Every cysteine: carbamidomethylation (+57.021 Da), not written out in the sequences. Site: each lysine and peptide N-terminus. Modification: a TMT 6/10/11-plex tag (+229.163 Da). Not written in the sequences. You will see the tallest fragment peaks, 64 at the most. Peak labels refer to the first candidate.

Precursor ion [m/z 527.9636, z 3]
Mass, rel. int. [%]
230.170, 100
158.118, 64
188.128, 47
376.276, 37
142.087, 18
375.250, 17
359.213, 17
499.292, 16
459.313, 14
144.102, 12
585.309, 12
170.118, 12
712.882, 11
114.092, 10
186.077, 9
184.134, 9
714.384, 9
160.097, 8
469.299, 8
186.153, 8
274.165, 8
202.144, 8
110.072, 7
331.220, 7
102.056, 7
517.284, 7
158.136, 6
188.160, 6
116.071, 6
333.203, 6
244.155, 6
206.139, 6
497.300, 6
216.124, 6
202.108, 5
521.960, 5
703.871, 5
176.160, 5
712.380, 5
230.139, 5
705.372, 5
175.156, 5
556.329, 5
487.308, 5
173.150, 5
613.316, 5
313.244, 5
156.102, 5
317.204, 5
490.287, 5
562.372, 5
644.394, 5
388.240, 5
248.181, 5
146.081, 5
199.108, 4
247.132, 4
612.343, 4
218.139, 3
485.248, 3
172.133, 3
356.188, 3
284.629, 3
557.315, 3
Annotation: imm(E) (102.06); whole tag (230.17); a1 (331.22); b1 (359.21); y1 (376.28); y4-H2O++ (490.29); y4++ (499.29); p-H2O+++ (521.96); a3 (557.32); b3 (585.31); y6++ (612.34)
Proposed sequence: EPEPEKK and a calcium ion in place of two protons (+37.947 Da), position not fixed by the fragments
Confidence in the match: 85%
Observed mass: 1580.869 Da

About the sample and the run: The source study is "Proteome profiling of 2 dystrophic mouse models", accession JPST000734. Taxonomy: Mus musculus. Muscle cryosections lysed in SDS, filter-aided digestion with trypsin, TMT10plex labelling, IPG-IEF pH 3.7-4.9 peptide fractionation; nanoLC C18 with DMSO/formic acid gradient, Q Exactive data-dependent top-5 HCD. Recorded for this sample: strain: C57BL/6 background; material: tibialis anterior muscle; health: mixed: healthy and Duchenne muscular dystrophy models; time: 16 weeks of age; multiplexed genotypes: wild type, mdx, mdx52 (3 mice each); fraction: IEF fraction 70. Digestion of the proteins employed trypsin. MS/MS on Q Exactive, fragmentation by HCD.